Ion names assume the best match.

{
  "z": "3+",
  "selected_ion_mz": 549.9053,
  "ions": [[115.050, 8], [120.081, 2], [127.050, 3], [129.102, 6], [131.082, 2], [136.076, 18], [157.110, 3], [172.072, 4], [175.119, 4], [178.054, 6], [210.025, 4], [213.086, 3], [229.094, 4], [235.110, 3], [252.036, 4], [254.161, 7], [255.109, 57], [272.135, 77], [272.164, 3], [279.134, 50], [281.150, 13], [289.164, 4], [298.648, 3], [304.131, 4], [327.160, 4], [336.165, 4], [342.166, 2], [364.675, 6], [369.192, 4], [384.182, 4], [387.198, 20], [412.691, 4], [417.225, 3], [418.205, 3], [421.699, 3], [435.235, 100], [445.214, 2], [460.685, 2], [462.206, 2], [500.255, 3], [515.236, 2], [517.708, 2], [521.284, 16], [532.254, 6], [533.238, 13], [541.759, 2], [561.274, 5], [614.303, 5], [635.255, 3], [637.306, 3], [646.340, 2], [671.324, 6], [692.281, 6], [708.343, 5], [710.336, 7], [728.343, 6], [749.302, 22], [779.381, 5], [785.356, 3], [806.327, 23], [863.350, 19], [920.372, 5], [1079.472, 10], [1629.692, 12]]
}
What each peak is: none
Proposed sequence: not identified
Measured neutral mass: 1646.694 Da

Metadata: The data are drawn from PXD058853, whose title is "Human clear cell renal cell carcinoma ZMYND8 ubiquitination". The material is from Homo sapiens. The study asks how the ubiquitin ligase adaptor SPOP modifies ZMYND8 in clear cell renal cell carcinoma and drives mTOR inhibitor resistance. For this dataset, tagged ZMYND8 was co-expressed with ubiquitin and SPOP in 293T cells and immunopurified (anti-HA or anti-Flag) to map ubiquitination sites. Sample conditions: strain: HEK293T; material: cell lysate immunoprecipitate; genotype: overexpression of tagged ZMYND8, ubiquitin and SPOP. Peptides were generated by digestion with trypsin. The instrument in this experiment was LTQ Orbitrap Elite. Fragments with a clear isotope pattern were recalculated as singly charged ions.